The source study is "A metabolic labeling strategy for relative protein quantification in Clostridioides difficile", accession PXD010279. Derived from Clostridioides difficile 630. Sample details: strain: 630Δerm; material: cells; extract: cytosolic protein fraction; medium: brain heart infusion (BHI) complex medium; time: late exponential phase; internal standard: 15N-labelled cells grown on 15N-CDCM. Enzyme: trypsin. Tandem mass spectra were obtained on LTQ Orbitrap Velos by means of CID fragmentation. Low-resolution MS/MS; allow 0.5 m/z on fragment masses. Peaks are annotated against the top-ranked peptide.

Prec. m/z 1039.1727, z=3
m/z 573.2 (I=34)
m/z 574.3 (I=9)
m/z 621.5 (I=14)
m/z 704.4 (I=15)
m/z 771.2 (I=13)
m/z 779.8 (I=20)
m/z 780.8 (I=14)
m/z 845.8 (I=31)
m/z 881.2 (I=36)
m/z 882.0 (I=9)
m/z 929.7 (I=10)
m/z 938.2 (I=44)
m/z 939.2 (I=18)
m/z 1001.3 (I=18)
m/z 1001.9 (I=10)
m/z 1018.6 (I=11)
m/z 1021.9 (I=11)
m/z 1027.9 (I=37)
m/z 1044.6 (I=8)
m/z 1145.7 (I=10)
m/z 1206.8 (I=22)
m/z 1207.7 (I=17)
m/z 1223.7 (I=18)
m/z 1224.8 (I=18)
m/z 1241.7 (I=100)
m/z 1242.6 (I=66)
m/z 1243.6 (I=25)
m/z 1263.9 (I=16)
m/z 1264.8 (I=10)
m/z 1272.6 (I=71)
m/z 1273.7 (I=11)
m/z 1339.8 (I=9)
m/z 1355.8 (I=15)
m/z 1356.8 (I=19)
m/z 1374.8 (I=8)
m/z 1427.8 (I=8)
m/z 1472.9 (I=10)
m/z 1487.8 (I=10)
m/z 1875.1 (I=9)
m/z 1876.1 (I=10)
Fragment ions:
- 1241.7: y11
- 1242.6: y11 iso1
- 938.2: b17^2+
- 881.2: b16^2+
- 573.2: y5
- 845.8: b15^2+
- 1206.8: b22^2+
- 779.8: y14^2+ or b14^2+
- 1356.8: b12-H2O
- 1223.7: y11-H2O
- 704.4: y6
- 1355.8: y12
- 621.5: y11^2+
- 771.2: b14-H2O^2+ or y14-NH3^2+
- 1876.1: b17 iso1
- 1487.8: b13
- 1875.1: b17
- 574.3: y5 iso1
- 1374.8: b12
Best candidate: EMVESMSEKPIILAMANPTPEIMPEEAK
Assignment confidence: good, 90%
PTMs: none
Elemental formula: C134H223N31O45S4
Precursor mass error: -1.1 ppm
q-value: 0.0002
Protein: NAD-dependent malic enzyme (CD630_10050, Q18AK8)
Position in protein: 273-300
Species: Clostridioides difficile
Measured neutral mass: 3114.496 Da
Residues whose order the peaks leave open: E1-I12, A14-M15, P18-I22, P24-K28